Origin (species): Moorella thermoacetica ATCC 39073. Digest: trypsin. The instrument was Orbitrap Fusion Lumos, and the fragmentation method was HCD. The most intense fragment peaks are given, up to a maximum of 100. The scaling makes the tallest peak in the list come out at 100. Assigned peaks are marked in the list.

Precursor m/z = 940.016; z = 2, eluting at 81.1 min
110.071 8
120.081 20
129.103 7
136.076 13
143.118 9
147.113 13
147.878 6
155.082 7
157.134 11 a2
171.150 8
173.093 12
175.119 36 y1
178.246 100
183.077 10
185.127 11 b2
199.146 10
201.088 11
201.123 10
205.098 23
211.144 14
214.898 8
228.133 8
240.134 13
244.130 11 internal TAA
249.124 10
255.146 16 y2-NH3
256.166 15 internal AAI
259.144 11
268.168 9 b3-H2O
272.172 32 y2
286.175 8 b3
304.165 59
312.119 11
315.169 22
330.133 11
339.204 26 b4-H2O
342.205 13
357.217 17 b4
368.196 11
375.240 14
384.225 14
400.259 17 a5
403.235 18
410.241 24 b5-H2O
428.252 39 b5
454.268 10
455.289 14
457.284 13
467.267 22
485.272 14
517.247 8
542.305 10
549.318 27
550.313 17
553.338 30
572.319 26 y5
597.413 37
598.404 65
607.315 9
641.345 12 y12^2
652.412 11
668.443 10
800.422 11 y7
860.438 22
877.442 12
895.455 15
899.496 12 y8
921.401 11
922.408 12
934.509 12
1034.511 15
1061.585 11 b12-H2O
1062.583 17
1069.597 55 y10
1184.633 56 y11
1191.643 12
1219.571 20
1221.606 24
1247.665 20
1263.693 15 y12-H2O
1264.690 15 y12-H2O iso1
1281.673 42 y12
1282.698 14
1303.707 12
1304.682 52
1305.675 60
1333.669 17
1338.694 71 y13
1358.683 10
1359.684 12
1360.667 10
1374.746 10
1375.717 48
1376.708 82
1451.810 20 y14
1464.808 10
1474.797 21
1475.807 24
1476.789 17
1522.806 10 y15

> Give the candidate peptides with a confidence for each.
AITAAIGPDGLVLDQATPR, high

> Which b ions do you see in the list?
b2, b3, b4 and b5.